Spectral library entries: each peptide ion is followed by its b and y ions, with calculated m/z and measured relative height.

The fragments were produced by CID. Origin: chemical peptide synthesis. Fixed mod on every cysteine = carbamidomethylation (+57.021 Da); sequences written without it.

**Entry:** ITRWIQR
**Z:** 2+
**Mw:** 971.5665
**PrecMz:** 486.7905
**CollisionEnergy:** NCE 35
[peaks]
'175.119': 44 <y1>
'215.139': 8 <b2>
'301.674': 1 <y4 2+>
'303.178': 13 <y2>
'335.705': 2 <b5 2+>
'371.240': 36 <b3>
'379.725': 18 <y5 2+>
'399.735': 8 <b6 2+>
'416.262': 21 <y3>
'430.248': 27 <y6 2+>
'557.319': 11 <b4>
'602.341': 72 <y4>
'670.404': 41 <b5>
'758.442': 3 <y5>
'798.462': 100 <b6>

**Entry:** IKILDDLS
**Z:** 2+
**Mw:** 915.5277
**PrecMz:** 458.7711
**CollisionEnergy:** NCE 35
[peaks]
'219.134': 6 <y2>
'242.186': 18 <b2>
'334.161': 4 <y3>
'349.708': 3 <b6 2+>
'355.270': 10 <b3>
'402.229': 3 <y7 2+>
'406.250': 34 <b7 2+>
'449.188': 100 <y4>
'468.354': 39 <b4>
'562.272': 10 <y5>
'583.381': 16 <b5>
'675.356': 33 <y6>
'698.408': 21 <b6>
'803.451': 5 <y7>
'811.492': 68 <b7>

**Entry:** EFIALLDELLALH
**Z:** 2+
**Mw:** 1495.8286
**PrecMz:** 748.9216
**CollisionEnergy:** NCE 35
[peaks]
'269.161': 3 <y2>
'277.118': 7 <b2>
'340.198': 55 <y3>
'348.208': 5 <y6 2+>
'390.202': 12 <b3>
'453.282': 47 <y4>
'461.239': 17 <b4>
'462.263': 7 <y8 2+>
'518.805': 7 <y9 2+>
'554.324': 12 <y10 2+>
'566.366': 13 <y5>
'574.324': 45 <b5>
'610.866': 20 <y11 2+>
'684.400': 43 <y12 2+>
'687.408': 48 <b6>
'695.409': 25 <y6>
'802.435': 8 <b7>
'810.436': 95 <y7>
'923.520': 100 <y8>
'931.477': 8 <b8>
'1036.604': 28 <y9>
'1044.561': 32 <b9>
'1107.641': 27 <y10>
'1157.645': 57 <b10>
'1220.725': 10 <y11>
'1228.682': 8 <b11>
'1341.766': 7 <b12>

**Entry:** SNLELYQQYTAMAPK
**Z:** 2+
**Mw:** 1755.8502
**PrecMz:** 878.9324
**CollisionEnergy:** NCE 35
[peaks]
'315.166': 42 <b3>
'391.199': 9 <y7 2+>
'444.209': 12 <b4>
'446.243': 17 <y4>
'517.280': 34 <y5>
'519.258': 1 <y9 2+>
'557.293': 24 <b5>
'600.790': 4 <y10 2+>
'618.328': 33 <y6>
'657.332': 4 <y11 2+>
'720.356': 32 <b6>
'778.395': 31 <y13 2+>
'781.391': 33 <y7>
'835.416': 15 <y14 2+>
'848.415': 23 <b7>
'909.450': 45 <y8>
'976.473': 20 <b8>
'1037.508': 75 <y9>
'1139.537': 18 <b9>
'1200.572': 100 <y10>
'1240.584': 20 <b10>
'1311.622': 17 <b11>
'1313.656': 39 <y11>
'1442.662': 96 <b12>
'1513.699': 67 <b13>
'1610.752': 8 <b14>

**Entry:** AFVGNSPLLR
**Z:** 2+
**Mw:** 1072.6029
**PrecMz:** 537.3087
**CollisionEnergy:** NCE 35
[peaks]
'175.119': 3 <y1>
'219.113': 36 <b2>
'288.203': 5 <y2>
'318.181': 23 <b3>
'375.203': 9 <b4>
'401.287': 1 <y3>
'428.256': 100 <y8 2+>
'489.246': 9 <b5>
'498.340': 33 <y4>
'501.790': 8 <y9 2+>
'576.278': 7 <b6>
'585.372': 23 <y5>
'699.415': 25 <y6>
'756.436': 93 <y7>
'786.414': 2 <b8>
'855.505': 46 <y8>
'899.499': 4 <b9>

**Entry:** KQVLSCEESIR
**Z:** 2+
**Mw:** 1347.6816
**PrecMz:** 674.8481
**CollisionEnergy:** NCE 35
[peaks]
'257.161': 9 <b2>
'288.203': 7 <y2>
'317.164': 3 <y5 2+>
'356.229': 12 <b3>
'358.692': 4 <b6 2+>
'375.235': 16 <y3>
'397.179': 4 <y6 2+>
'423.213': 4 <b7 2+>
'440.695': 9 <y7 2+>
'469.313': 15 <b4>
'487.734': 6 <b8 2+>
'497.237': 4 <y8 2+>
'504.278': 38 <y4>
'556.345': 10 <b5>
'587.792': 7 <b10 2+>
'610.801': 34 <y10 2+>
'633.320': 31 <y5>
'716.376': 32 <b6>
'793.351': 28 <y6>
'845.419': 24 <b7>
'880.383': 100 <y7>
'974.461': 18 <b8>
'993.467': 81 <y8>
'1061.493': 3 <b9>
'1092.535': 100 <y9>
'1174.577': 19 <b10>
'1220.594': 54 <y10>

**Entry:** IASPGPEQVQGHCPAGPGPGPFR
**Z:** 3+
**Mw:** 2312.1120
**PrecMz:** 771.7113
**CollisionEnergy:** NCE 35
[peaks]
'476.262': 1 <y4>
'630.336': 9 <y6>
'653.809': 1 <y13 2+>
'681.317': 100 <b13 2+>
'727.389': 2 <y7>
'944.450': 8 <y18 2+>
'952.500': 4 <y10>
'972.960': 8 <y19 2+>
'1021.487': 30 <y20 2+>
'1065.003': 13 <y21 2+>
'1100.521': 3 <y22 2+>

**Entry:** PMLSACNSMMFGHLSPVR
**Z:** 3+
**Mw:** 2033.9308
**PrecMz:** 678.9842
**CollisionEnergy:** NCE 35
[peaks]
'229.101': 11 <b2>
'229.640': 2 <y4 2+>
'342.185': 7 <b3>
'354.711': 2 <y6 2+>
'371.240': 4 <y3>
'383.222': 2 <y7 2+>
'429.217': 5 <b4>
'456.756': 2 <y8 2+>
'458.272': 16 <y4>
'500.254': 2 <b5>
'522.276': 3 <y9 2+>
'571.356': 9 <y5>
'587.797': 3 <y10 2+>
'631.313': 4 <y11 2+>
'660.284': 19 <b6>
'688.334': 3 <y12 2+>
'708.415': 4 <y6>
'732.798': 7 <b13 2+>
'765.437': 9 <y7>
'768.349': 22 <y13 2+>
'774.327': 3 <b7>
'789.340': 5 <b14 2+>
'803.868': 27 <y14 2+>
'832.856': 2 <b15 2+>
'847.384': 66 <y15 2+>
'861.359': 3 <b8>
'881.383': 2 <b16 2+>
'903.926': 100 <y16 2+>
'912.505': 8 <y8>
'930.917': 2 <b17 2+>
'969.446': 14 <y17 2+>
'1043.546': 4 <y9>
'1123.440': 1 <b10>

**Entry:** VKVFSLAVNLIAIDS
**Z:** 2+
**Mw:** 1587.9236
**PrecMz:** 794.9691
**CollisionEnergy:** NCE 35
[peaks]
'327.239': 2 <b3>
'334.161': 5 <y3>
'373.234': 2 <b7 2+>
'405.198': 11 <y4>
'474.307': 4 <b4>
'518.282': 9 <y5>
'536.332': 3 <b10 2+>
'561.340': 3 <b5>
'592.874': 8 <b11 2+>
'628.392': 28 <b12 2+>
'631.366': 8 <y6>
'674.424': 17 <b6>
'684.934': 39 <b13 2+>
'742.448': 100 <b14 2+>
'745.409': 38 <y7>
'844.477': 43 <y8>
'915.515': 8 <y9>
'958.572': 8 <b9>
'1028.599': 7 <y10>
'1071.656': 17 <b10>
'1115.631': 4 <y11>
'1184.740': 50 <b11>
'1255.777': 31 <b12>
'1262.699': 2 <y12>
'1361.767': 3 <y13>
'1368.861': 8 <b13>